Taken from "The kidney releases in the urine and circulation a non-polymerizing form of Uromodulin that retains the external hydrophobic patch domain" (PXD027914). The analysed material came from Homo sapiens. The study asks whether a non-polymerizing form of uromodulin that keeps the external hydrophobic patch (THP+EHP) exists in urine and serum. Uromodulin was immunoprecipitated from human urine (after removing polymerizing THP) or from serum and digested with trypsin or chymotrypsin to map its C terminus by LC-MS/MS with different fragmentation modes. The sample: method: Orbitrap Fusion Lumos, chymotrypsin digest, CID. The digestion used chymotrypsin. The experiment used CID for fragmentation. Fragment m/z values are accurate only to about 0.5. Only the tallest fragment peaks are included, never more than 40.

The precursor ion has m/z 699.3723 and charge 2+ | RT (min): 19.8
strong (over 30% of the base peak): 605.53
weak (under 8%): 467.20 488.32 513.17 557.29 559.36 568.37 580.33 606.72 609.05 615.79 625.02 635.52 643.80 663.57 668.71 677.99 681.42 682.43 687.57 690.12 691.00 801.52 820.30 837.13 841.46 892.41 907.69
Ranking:
1. YQQHPGKAPKLM, 90%
Mods: none | Molecular formula: C63H100N18O16S | Mass error: +1.1 ppm | Share of listed intensity explained: 6% | Cleavages seen: 3 of 11 | Residues the ladder does not order: Y1-H4, P5-G6, K7-L11
Identified fragments: 687.57 y6, 841.46 y8 +PG, 625.02 b11²⁺